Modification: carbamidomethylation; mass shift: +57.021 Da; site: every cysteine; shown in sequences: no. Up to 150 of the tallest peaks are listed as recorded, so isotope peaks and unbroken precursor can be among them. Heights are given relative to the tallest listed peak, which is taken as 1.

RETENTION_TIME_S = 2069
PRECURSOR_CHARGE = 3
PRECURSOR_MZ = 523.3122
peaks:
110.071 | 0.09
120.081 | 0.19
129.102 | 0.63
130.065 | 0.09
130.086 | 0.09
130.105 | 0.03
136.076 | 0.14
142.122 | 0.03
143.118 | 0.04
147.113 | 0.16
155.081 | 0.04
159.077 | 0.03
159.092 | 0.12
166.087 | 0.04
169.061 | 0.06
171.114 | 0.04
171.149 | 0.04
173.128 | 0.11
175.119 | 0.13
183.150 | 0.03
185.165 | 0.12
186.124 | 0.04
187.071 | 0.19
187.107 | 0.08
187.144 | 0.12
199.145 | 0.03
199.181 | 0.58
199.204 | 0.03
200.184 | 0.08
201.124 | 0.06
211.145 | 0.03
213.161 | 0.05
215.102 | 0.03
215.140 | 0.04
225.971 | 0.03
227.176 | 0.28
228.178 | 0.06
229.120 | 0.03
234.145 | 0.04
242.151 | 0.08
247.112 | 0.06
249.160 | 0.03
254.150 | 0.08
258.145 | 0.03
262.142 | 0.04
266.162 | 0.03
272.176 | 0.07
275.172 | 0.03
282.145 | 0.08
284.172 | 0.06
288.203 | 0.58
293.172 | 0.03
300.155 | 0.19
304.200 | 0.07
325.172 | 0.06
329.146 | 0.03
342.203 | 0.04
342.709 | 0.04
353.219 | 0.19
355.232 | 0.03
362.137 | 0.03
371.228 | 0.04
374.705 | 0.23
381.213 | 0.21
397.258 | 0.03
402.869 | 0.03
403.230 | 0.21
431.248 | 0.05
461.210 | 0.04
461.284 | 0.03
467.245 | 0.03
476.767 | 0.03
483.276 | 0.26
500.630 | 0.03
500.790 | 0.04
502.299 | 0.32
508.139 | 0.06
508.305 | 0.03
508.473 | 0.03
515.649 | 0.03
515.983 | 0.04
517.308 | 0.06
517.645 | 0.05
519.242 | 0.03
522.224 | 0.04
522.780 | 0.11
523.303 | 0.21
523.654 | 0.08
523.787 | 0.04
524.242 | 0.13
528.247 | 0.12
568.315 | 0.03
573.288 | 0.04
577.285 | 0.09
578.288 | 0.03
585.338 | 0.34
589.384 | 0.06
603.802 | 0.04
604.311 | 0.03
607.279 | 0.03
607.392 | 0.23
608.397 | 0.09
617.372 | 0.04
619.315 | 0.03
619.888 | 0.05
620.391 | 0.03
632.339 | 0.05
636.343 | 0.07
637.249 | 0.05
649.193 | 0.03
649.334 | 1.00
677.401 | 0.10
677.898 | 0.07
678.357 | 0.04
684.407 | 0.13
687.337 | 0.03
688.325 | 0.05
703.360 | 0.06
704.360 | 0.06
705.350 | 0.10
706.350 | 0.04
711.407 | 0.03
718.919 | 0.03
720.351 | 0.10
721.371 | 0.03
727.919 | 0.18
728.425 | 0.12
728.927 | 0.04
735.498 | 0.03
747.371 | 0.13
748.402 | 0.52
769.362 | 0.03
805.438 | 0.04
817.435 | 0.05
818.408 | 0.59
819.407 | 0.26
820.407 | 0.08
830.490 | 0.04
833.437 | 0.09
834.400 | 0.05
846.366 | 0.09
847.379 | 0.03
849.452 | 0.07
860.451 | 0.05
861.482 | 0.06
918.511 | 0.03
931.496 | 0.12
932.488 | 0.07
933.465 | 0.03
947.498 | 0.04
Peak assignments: 110.071 Imm-H; 120.081 Imm-F; 129.102 y1-H2O; 130.086 y1-NH3; 130.105 y1-H2O isotope; 147.113 y1; 187.144 a2; 215.140 b2; 266.162 y2-H2O; 284.172 y2; 304.200 y5++; 397.258 y3; 517.308 precursor-H2O+++; 517.645 precursor-H2O+++ isotope; 573.288 b5; 607.392 y5; 608.397 y5 isotope; 619.888 y10++; 620.391 y10++ isotope; 677.401 y11++; 677.898 y11++ isotope; 711.407 b12++; 718.919 y12-H2O++; 720.351 b6; 727.919 y12++; 728.425 y12++ isotope; 728.927 y12++ 2nd isotope; 735.498 y6; 833.437 b7
Suggested sequence: LTDKDFLKPLLHK - highly likely
Modified residues: none
Chemical formula: C74H122N18O19
Theoretical neutral mass: 1566.9134 Da
Mass error: +0.9 ppm
Intensity explained: 20%
Precursor neutral mass: 1566.915 Da
Residues whose order the peaks leave open: K4-D5, P9-L10
Likely co-fragmented peptide: EGLVM(ox)VDIR (2+), giving 175.119 y1; 187.071 b2; 288.203 y2; 300.155 b3; 403.230 y3; 502.299 y4; 649.334 y5; 748.402 y6; 861.482 y7; 918.511 y8

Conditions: Source species: Scophthalmus maximus. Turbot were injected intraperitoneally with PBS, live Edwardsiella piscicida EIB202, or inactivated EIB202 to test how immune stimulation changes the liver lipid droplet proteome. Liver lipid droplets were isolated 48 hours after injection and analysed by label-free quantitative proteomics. Sample details: material: liver lipid droplets; time: 48 hours post-injection; treatment: PBS injection (control). Peptides were produced with trypsin as the protease. The peptide ions were fragmented by HCD; the mass spectrometer was Q Exactive HF.